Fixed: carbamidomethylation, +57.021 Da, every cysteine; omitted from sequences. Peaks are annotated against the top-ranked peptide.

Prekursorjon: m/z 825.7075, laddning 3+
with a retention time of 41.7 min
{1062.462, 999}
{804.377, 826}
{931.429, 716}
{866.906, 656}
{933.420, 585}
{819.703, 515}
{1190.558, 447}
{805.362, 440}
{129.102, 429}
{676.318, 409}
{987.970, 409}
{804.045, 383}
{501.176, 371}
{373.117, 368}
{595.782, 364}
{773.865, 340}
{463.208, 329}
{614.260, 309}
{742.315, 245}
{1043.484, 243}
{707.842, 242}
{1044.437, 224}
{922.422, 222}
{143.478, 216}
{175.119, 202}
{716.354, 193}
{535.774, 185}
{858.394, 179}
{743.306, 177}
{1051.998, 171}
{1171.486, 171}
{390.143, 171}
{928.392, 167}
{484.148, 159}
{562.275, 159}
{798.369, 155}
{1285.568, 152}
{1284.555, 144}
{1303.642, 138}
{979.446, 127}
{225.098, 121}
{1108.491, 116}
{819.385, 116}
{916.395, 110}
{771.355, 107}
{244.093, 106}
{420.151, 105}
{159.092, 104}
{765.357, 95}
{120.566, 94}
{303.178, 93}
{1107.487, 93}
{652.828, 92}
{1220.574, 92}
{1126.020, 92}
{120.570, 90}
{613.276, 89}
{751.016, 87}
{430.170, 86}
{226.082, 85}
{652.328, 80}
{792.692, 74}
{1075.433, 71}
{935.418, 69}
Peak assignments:
- 175.12: y1
- 303.18: y2
- 463.21: y3
- 562.28: y4
- 676.32: y5
- 805.36: y6
- 933.42: y7
- 1062.46: y8
- 1190.56: y9
- 595.78: y9++
- 1303.64: y10
- 652.33: y10++
- 716.35: y11++
- 773.87: y12++
- 866.91: y13++
- 931.43: y14++
- 987.97: y15++
- 1052.00: y16++
- 226.08: b2
- 373.12: b3
- 501.18: b4
- 614.26: b5
- 743.31: b6
- 916.40: y7-NH3
- 707.84: y11-NH3++
- 765.36: y12-NH3++
- 858.39: y13-NH3++
- 922.42: y14-H2O++
- 1043.48: y16-NH3++
- 484.15: b4-NH3
- 804.38: prec-CH4SO+++
- 819.70: prec-H2O+++
- 244.09: int. DQ
- 390.14: int. NM(ox)Q
- 430.17: int. WDQ
- 159.09: imm W
- 652.83: y10++ M+1
Sequence: (pyro)-QNM(ox)QLEWDQLKEQENVCQR
Assignment confidence: secure, 99%
Not ruled out: n/a
Mods: cyclisation to pyroglutamate on the N-terminus and oxidation on M3 | Calculated mass: 2474.0955 Da | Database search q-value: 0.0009 | From protein: Chromosome condensation protein dpy-27 (dpy-27, P48996) | Residues: 449-467 | Observed mass: 2474.101 Da | Residues whose order the peaks leave open: Q1-N2

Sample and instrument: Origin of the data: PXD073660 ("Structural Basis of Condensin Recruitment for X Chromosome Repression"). This one is from Caenorhabditis elegans. Sample conditions: treatment: BS3 cross-linking; dose: 0.5 mM BS3; extract: in-gel trypsin digest of cross-linked bands. Proteins were digested with trypsin. These spectra were measured on Orbitrap Ascend.